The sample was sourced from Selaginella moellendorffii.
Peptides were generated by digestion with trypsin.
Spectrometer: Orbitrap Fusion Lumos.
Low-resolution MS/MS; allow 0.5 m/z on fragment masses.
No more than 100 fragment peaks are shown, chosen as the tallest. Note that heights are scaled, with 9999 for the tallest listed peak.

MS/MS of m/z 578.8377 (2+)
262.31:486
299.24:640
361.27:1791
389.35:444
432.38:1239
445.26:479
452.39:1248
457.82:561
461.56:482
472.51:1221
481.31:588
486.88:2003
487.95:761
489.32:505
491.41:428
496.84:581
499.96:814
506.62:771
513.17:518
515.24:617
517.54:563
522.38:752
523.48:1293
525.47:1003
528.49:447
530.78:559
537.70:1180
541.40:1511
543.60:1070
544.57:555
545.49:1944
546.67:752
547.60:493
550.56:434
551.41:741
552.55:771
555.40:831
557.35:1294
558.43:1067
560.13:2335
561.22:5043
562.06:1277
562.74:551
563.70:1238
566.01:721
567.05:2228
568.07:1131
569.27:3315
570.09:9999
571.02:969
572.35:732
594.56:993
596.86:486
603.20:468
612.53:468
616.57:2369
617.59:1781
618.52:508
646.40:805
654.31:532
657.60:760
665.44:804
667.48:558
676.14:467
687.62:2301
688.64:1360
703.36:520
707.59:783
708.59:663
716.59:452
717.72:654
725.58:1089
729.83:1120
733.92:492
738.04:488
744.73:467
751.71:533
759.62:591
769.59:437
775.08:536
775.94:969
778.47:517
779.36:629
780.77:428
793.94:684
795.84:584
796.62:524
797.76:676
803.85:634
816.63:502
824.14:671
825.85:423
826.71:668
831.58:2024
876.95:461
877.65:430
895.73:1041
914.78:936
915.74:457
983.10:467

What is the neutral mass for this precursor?
1155.661 Da, the result of (m/z minus 1.00728) times 2.

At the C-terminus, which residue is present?
R (arginine).

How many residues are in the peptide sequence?
Peptide length = 11 residues.

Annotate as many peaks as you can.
{"y2 +SR": 262.31, "y3 +V": 361.27, "y4 +A": 432.38, "y5 +L": 545.49, "y6 +A": 616.57, "y7 +A": 687.62, "y9 +NL": 914.78, "b5": 541.40, "b6 +A": 612.53, "b7 +L": 725.58, "b9 +AV": 895.73, "y5-NH3": 528.49, "b4-H2O": 452.39, "b5-H2O": 523.48, "b7-H2O": 707.59, "b9-H2O": 877.65, "parent-H2O^2": 570.09, "y5 isotope": 546.67, "y7 isotope": 688.64, "y9 isotope": 915.74}

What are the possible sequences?
EINLAALAVSR (firm, 99%)

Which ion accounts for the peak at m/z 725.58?
Ion b7 is the peak at m/z 725.58: the first 7 residues (EINLAAL), charge 1+.

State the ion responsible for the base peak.
At m/z 570.09: parent-H2O^2, corresponding to the whole peptide after loss of water.

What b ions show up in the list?
b5, b6, b7 and b9.